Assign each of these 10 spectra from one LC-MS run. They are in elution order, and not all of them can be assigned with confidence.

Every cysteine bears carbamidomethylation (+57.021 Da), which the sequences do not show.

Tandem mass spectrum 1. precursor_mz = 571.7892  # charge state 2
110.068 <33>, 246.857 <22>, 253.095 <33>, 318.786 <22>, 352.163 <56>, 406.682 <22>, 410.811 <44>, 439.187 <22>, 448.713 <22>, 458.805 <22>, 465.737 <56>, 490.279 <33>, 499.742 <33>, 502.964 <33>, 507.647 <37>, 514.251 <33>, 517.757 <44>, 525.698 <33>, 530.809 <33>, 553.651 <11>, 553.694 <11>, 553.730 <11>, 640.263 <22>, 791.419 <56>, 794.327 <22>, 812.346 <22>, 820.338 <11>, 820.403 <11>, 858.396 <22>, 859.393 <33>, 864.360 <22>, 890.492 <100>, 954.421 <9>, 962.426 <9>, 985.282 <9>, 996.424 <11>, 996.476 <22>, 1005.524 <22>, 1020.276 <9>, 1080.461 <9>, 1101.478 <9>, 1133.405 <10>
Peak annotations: none
Best candidate: none found

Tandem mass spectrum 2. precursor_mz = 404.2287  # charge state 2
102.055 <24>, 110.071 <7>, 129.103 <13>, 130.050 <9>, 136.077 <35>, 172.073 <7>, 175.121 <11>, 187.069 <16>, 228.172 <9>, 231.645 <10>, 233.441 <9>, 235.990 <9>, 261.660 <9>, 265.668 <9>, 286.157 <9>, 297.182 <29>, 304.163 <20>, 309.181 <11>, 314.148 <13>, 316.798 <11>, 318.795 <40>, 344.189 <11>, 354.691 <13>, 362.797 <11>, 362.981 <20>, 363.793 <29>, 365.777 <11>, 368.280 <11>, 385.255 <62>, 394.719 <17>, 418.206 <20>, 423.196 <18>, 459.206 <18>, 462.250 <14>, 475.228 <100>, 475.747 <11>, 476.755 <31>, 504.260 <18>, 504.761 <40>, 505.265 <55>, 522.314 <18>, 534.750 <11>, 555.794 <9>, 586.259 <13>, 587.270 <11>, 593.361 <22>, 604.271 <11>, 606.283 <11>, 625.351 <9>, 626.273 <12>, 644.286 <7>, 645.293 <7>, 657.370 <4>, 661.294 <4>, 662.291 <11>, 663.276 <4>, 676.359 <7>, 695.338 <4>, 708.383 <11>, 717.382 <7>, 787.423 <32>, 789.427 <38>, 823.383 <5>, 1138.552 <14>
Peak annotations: none
Best candidate: unidentified

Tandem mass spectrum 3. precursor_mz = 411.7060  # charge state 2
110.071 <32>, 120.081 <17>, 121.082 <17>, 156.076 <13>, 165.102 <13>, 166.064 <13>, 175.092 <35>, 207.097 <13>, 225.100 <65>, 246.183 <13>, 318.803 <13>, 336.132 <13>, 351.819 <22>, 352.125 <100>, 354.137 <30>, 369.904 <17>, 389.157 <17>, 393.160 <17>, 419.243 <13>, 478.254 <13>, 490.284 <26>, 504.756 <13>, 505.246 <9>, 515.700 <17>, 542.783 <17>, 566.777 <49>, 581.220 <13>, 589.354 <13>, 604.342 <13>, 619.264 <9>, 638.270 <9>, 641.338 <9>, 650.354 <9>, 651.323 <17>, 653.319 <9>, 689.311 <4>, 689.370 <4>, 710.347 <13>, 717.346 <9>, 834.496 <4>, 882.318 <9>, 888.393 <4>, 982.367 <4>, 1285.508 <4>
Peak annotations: none
Best candidate: no reliable match

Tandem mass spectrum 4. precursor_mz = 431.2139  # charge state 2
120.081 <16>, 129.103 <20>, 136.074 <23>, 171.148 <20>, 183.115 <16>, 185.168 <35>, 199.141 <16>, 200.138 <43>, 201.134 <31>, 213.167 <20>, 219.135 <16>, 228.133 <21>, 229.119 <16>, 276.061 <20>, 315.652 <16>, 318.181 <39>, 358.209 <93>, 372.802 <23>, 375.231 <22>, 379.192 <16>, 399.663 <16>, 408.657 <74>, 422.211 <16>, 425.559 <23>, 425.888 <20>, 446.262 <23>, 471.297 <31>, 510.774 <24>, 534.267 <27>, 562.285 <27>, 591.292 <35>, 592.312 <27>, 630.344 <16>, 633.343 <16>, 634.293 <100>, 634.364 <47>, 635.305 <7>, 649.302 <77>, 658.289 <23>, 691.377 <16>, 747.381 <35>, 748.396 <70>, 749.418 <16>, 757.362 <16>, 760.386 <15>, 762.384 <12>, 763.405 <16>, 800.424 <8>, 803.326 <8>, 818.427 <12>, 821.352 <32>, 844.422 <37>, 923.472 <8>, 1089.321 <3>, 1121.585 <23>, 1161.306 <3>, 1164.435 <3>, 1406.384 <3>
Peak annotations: none
Best candidate: unknown

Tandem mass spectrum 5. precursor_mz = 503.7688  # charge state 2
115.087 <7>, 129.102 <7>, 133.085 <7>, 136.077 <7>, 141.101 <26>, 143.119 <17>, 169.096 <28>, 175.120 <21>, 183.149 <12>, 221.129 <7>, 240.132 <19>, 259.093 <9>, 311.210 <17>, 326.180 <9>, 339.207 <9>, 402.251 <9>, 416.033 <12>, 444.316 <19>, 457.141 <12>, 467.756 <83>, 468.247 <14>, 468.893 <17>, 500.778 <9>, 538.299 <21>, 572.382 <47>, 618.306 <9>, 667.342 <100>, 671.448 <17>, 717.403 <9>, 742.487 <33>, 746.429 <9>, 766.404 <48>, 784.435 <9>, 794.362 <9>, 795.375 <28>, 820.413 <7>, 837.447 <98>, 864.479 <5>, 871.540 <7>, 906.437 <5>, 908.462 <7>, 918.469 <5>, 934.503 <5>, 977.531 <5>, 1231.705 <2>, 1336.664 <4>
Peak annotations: none
Best candidate: unidentified

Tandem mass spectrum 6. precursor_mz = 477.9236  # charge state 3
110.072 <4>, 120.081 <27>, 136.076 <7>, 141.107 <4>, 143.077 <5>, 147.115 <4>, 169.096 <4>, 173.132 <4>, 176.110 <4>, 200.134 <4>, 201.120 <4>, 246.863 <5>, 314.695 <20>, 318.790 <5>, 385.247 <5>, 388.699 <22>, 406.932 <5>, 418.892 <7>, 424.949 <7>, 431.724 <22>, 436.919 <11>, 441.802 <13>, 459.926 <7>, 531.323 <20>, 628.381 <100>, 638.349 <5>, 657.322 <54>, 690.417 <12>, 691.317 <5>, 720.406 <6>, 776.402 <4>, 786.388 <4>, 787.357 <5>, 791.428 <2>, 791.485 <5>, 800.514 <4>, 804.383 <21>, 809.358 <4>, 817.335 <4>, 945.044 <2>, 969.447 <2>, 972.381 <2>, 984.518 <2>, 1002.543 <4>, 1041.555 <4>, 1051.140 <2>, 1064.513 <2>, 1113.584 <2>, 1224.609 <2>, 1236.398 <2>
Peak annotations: y5 (531.323), y6 +P (628.381), y6^2+ (314.695), b6 (657.322), b7 +F (804.383), y10-H2O (1113.584), b7-H2O (786.388), b7-NH3 (787.357), int(PA) (169.096), F immonium (120.081)
Best candidate: GDKENIFPAAITR
ID confidence: toss-up, 55%

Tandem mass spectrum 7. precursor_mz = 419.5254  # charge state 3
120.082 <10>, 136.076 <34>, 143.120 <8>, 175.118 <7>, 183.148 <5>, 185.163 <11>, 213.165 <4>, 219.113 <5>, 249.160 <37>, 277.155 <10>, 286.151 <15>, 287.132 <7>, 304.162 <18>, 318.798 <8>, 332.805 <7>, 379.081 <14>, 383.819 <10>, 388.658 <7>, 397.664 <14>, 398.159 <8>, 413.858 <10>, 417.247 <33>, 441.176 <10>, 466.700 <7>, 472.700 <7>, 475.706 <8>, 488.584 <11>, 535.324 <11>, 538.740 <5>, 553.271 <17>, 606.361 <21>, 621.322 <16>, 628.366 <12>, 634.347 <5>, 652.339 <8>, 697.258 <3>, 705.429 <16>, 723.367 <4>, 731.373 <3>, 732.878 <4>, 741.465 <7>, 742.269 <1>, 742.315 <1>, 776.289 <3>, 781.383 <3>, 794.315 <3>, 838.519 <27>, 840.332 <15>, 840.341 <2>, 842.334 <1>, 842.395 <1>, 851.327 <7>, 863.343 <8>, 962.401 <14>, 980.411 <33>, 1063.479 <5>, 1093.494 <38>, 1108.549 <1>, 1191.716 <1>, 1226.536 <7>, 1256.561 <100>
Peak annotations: none
Best candidate: none found

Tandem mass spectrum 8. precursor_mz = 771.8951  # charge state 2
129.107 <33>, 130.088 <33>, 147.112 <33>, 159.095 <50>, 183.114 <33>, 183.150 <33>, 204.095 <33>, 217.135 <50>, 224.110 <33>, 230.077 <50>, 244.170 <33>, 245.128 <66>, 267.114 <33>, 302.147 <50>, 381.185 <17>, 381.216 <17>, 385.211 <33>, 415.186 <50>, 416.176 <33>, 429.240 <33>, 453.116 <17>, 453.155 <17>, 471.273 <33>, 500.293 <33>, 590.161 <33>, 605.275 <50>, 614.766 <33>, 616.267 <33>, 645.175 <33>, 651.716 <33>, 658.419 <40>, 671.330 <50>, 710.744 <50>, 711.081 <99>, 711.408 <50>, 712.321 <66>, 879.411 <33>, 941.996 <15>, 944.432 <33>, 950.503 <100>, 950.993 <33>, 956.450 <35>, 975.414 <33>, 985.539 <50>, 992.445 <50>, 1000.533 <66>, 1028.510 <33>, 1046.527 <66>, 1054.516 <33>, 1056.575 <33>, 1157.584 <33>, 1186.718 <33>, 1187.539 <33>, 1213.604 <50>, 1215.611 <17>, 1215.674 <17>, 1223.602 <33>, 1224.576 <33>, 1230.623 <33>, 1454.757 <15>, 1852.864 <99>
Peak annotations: none
Best candidate: unknown

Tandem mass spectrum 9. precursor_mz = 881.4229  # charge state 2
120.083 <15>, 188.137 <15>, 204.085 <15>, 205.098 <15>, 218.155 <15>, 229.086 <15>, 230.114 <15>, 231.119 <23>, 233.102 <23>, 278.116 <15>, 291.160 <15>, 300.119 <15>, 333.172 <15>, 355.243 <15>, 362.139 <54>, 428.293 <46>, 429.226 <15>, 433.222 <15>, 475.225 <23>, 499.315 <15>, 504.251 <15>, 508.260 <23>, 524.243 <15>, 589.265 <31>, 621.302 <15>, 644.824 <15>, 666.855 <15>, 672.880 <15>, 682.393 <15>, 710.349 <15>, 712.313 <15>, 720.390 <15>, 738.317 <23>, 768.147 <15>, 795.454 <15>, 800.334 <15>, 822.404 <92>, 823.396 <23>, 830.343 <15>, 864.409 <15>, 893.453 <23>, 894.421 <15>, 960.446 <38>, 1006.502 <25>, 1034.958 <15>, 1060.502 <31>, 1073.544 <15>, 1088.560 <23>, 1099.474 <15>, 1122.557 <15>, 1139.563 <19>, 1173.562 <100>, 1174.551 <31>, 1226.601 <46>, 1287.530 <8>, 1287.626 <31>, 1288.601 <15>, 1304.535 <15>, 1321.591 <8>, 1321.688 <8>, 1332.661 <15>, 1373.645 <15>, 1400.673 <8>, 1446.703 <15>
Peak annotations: y8 (822.404), y9 +A (893.453), y10 +L (1006.502), y12 +GY (1226.601), b2 +VM (231.119), b13 (1400.673), y16-NH3^2+ (823.396), b7-H2O (738.317), int(AAS) (230.114), F immonium (120.083)
Best candidate: VMGTFGYLAPEYAASGK
ID confidence: toss-up, 45%

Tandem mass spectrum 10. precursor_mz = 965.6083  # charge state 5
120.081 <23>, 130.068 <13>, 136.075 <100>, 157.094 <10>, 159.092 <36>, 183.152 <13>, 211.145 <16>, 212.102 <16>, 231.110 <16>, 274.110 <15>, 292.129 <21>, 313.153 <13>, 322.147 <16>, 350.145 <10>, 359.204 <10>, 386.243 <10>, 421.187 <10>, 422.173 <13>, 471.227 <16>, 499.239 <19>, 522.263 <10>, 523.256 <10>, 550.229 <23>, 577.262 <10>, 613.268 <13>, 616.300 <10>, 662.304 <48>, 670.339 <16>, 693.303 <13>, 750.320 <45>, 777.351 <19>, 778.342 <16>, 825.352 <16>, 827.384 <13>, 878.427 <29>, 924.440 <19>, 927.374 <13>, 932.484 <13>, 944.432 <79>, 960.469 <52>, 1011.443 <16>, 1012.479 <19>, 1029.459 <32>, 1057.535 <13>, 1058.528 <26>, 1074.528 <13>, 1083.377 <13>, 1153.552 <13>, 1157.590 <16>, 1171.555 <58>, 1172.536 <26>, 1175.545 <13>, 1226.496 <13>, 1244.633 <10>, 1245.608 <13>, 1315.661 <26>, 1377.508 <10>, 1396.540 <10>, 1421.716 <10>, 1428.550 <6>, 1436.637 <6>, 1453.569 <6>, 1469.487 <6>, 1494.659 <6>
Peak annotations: none
Best candidate: unassigned

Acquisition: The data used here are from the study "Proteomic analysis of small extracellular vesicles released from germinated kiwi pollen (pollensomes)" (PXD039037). Sample organism: Actinidia chinensis. Extracellular vesicles (pollensomes) were isolated from the medium of kiwi pollen germinated in vitro and profiled by proteomics. The aim was to characterise the vesicle proteome and its markers such as ALIX homolog. EVs pelleted by ultracentrifugation (100000 g) from germination medium, lysed in RIPA, S-trap trypsin digestion, RP-HPLC (C18 microflow) on TripleTOF 6600+, data-dependent acquisition (Top 30). Recorded for this sample: material: extracellular vesicles from pollen; treatment: germinated pollen; medium: germination medium (10% sucrose, boric acid, calcium nitrate). Protease used: trypsin. Acquisition instrument: TripleTOF 6600.